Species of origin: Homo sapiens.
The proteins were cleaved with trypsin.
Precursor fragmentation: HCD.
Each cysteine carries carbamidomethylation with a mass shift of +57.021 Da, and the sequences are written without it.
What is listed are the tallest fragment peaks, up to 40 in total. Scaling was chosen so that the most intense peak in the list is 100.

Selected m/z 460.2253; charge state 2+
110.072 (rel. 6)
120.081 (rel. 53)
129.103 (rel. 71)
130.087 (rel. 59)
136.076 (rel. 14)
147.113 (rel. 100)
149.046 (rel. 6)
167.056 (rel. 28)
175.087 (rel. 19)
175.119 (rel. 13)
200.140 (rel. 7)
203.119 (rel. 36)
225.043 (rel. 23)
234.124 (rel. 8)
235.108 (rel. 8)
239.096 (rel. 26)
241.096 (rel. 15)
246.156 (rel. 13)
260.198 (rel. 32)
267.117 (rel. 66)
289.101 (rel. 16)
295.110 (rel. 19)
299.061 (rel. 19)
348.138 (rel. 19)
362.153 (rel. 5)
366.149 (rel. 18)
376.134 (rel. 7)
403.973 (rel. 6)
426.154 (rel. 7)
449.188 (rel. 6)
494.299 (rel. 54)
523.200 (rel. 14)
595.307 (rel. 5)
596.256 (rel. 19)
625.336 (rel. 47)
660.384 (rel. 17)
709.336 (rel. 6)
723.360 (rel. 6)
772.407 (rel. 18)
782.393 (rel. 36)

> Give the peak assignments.
147.113 y(1) +K, 260.198 y(2) +L, 494.299 y(4) +SF, 625.336 y(5) +M, 772.407 y(6) +F, 295.110 b(2) +M(+15.99)F, 426.154 b(3) +M, 129.103 y(1)-H2O, 130.087 y(1)-NH3, 362.153 b(3)-CH4SO, 449.188 b(4)-CH4SO, 596.256 b(5)-CH4SO, 709.336 b(6)-CH4SO, 267.117 a(2), 235.108 internal SF, 348.138 internal FMS-H2O, 366.149 internal FMS, 120.081 imm F

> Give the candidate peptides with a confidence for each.
M(+15.99)FMSFLK, probability 99%

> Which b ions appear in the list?
b2 and b3.